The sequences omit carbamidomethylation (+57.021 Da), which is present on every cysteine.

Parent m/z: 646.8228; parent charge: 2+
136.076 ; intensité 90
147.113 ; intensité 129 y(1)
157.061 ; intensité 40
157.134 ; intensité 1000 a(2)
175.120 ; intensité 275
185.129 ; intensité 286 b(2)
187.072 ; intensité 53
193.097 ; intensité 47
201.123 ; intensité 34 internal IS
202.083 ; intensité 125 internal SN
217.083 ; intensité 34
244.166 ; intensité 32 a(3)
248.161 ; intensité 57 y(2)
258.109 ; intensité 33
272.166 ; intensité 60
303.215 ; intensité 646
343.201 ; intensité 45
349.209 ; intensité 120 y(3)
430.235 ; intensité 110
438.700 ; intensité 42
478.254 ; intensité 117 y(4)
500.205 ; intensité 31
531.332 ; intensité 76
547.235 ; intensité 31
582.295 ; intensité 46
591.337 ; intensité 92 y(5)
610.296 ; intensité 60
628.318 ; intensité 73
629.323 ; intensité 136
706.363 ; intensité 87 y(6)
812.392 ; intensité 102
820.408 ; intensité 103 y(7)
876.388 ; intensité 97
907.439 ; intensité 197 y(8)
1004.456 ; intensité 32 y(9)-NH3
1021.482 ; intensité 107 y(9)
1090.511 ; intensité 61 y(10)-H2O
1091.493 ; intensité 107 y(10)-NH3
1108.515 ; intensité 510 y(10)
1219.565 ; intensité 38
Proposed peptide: AISNSNDLETTK
Probability: 0.99
Competing matches: none close
Mods: none; Elemental formula: C52H89N15O23; Theoretical neutral mass: 1291.6256 Da; Error: +4.2 ppm; Intensity explained: 60%; Bonds covered: 10 of 11; Observed mass: 1291.631 Da

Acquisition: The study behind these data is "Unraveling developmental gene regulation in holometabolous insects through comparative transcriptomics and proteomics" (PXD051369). Taxon: Bombyx mori. Enzyme: trypsin. Mass spectrometer Orbitrap Exploris 480, fragmentation HCD.